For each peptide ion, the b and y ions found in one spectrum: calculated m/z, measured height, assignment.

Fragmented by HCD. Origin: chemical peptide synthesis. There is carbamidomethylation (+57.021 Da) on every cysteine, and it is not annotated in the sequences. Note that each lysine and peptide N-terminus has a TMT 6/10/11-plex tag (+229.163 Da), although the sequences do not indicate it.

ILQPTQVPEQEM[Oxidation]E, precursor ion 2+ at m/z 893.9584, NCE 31
148.060 50 y(1)
295.096 270 y(2)
343.254 140 b(1)
424.138 60 y(3)
456.338 200 b(2)
552.197 80 y(4)
584.397 789 b(3)
681.450 20 b(4)
778.292 749 y(6)
782.497 110 b(5)
877.361 80 y(7)
910.556 789 b(6)
1009.624 999 b(7)
1235.720 70 b(9)
1363.778 20 b(10)

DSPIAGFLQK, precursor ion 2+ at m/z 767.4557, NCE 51
345.197 999 b(1)
376.276 200 y(1)
432.229 519 b(2)
504.334 100 y(2)
529.282 170 b(3)
617.418 40 y(3)
642.366 210 b(4)
713.403 160 b(5)
770.425 140 b(6)
821.508 20 y(5)
892.545 20 y(6)
917.493 20 b(7)

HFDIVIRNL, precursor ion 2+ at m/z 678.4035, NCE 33
246.145 60 y(2)
367.229 519 b(1)
371.708 150 b(4)^2
402.246 100 y(3)
421.242 140 b(5)^2
477.784 20 b(6)^2
514.298 120 b(2)
515.330 80 y(4)
555.835 440 b(7)^2
612.856 270 b(8)^2
614.398 150 y(5)
629.324 999 b(3)
727.482 829 y(6)
742.409 200 b(4)
841.477 260 b(5)
842.509 270 y(7)
954.561 100 b(6)
989.578 360 y(8)

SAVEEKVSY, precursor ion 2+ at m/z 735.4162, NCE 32
269.113 20 y(2)
317.202 260 b(1)
388.239 350 b(2)
487.308 330 b(3)
551.829 659 b(6)^2
601.363 999 b(7)^2
616.350 370 b(4)
644.879 659 b(8)^2
725.440 360 y(4)
745.393 420 b(5)
854.482 350 y(5)
983.525 370 y(6)
1082.593 260 y(7)
1153.630 290 y(8)

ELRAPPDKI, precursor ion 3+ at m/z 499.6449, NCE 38
132.102 30 y(1)
314.703 739 b(3)^2
350.221 140 b(4)^2
351.223 100 y(4)^2
359.213 200 b(1)
398.748 40 b(5)^2
399.750 310 y(5)^2
447.274 30 b(6)^2
472.297 110 b(2)
489.360 609 y(2)
504.787 999 b(7)^2
569.861 270 y(8)^2
604.387 100 y(3)
628.398 40 b(3)
683.416 150 b(8)^2
699.435 30 b(4)
701.440 460 y(4)
798.492 320 y(5)
869.529 80 y(6)
1008.568 30 b(7)

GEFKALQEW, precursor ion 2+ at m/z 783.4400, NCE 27
205.097 20 y(1)
287.192 20 b(1)
334.140 10 y(2)
416.234 70 b(2)
460.784 60 b(4)^2
462.198 20 y(3)
496.302 110 b(5)^2
552.845 230 b(6)^2
563.303 30 b(3)
616.874 509 b(7)^2
681.395 999 b(8)^2
991.598 30 b(5)
1003.577 30 y(6)
1104.682 60 b(6)
1150.646 50 y(7)
1232.740 30 b(7)

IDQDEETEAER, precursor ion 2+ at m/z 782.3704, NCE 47
175.119 999 y(1)
304.162 80 y(2)
343.254 240 b(1)
375.199 360 y(3)
458.281 649 b(2)
504.241 80 y(4)
586.340 150 b(3)
605.289 180 y(5)
701.367 529 b(4)
734.332 100 y(6)
830.409 220 b(5)
863.374 200 y(7)
959.452 120 b(6)
978.401 30 y(8)
1060.500 20 b(7)
1106.460 60 y(9)
1189.542 20 b(8)
1221.487 20 y(10)

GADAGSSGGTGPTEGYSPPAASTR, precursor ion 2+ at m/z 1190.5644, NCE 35
175.119 130 y(1)
276.167 40 y(2)
287.192 100 b(1)
358.229 120 b(2)
363.199 80 y(3)
434.236 80 y(4)
473.256 999 b(3)
505.273 30 y(5)
544.293 170 b(4)
601.314 150 b(5)
602.326 120 y(6)
688.346 150 b(6)
699.378 639 y(7)
775.378 140 b(7)
786.410 210 y(8)
832.400 100 b(8)
889.421 140 b(9)
949.474 60 y(9)
990.469 200 b(10)
1006.495 440 y(10)
1047.490 160 b(11)
1135.538 90 y(11)
1144.543 20 b(12)
1236.585 30 y(12)
1245.591 60 b(13)
1333.638 140 y(13)
1374.633 190 b(14)
1390.660 220 y(14)
1431.655 90 b(15)
1491.707 70 y(15)
1548.729 90 y(16)
1594.718 140 b(16)
1605.750 130 y(17)
1681.750 200 b(17)
1692.782 90 y(18)
1779.814 50 y(19)
1836.836 110 y(20)
1907.873 310 y(21)

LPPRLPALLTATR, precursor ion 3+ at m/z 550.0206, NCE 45
175.119 649 y(1)
276.167 60 y(2)
343.254 999 b(1)
347.234 240 b(4)^2
373.232 20 y(7)^2
403.776 30 b(5)^2
440.307 100 b(2)
448.251 150 y(4)
452.303 10 b(6)^2
478.300 30 y(9)^2
487.821 150 b(7)^2
544.363 250 b(8)^2
556.351 30 y(10)^2
561.336 190 y(5)
600.905 80 b(9)^2
604.877 40 y(11)^2
651.429 60 b(10)^2
653.404 270 y(12)^2
674.420 160 y(6)
737.471 40 b(12)^2
745.457 320 y(7)
842.509 609 y(8)
903.598 10 b(6)
955.594 200 y(9)
1087.719 50 b(8)

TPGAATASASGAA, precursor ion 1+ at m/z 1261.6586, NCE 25
331.218 270 b(1)
485.292 20 b(3)
556.329 110 b(4)
627.366 160 b(5)
728.414 190 b(6)
799.451 310 b(7)
886.483 210 b(8)
931.448 999 y(12)
957.520 300 b(9)
1044.552 280 b(10)
1101.574 150 b(11)
1172.611 430 b(12)